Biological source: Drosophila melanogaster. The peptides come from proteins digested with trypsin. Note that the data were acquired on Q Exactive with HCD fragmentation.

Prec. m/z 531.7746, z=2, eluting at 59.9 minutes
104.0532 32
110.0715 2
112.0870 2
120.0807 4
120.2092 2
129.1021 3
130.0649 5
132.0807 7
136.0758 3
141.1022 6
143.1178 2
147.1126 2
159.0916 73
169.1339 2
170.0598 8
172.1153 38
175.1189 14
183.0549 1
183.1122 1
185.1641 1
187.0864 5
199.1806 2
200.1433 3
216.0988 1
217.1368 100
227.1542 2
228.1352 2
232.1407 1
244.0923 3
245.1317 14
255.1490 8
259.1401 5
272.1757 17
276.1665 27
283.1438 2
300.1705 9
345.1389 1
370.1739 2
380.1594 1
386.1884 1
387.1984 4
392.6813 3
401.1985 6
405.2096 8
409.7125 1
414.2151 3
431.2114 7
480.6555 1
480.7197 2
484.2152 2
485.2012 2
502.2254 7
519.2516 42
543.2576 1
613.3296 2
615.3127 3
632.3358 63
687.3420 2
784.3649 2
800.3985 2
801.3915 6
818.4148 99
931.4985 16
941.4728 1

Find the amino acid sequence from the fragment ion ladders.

The 2+ precursor ion, m/z 531.7746, has neutral mass 1061.535 Da.

y series, C-terminal end first, starting from the mass of water plus a proton (19.018):
y1 175.1189: +156.1011 = R
y2 276.1665: +101.0476 = T
y3 405.2096: +129.0431 = E
y4 519.2516: +114.0420 = N
y5 632.3358: +113.0842 = L/I
y6 818.4148: +186.0790 = W
y7 931.4985: +113.0837 = L/I
Remaining mass between the last y ion and MH+: 131.04 = M

Beginning at a proton (1.007), read the b ions from the N-terminus:
b2 245.1317: +244.1244 = a gap that fits F + P, or L/I + M (order open)
b3 431.2114: +186.0797 = W

MLWLNETR matches; calculated mass 1061.533 Da. Note that the steps do not separate L from I.

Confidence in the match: near certain
Fragment ions: 104.0532 = M immonium; 112.0870 = R-NH3 immonium; 159.0916 = W immonium; 175.1189 = y(1); 216.0988 = internal NE-CO; 217.1368 = a(2); 228.1352 = internal LN; 244.0923 = internal NE; 245.1317 = b(2); 259.1401 = y(2)-NH3; 272.1757 = internal LW-CO; 276.1665 = y(2); 300.1705 = internal LW; 345.1389 = internal NET; 387.1984 = y(3)-H2O; 401.1985 = y(6)-NH3++; 405.2096 = y(3); 409.7125 = y(6)++; 414.2151 = internal WLN; 431.2114 = b(3); 502.2254 = y(4)-NH3; 519.2516 = y(4); 543.2576 = internal WLNE; 615.3127 = y(5)-NH3; 632.3358 = y(5); 800.3985 = y(6)-H2O; 801.3915 = y(6)-NH3; 818.4148 = y(6); 931.4985 = y(7)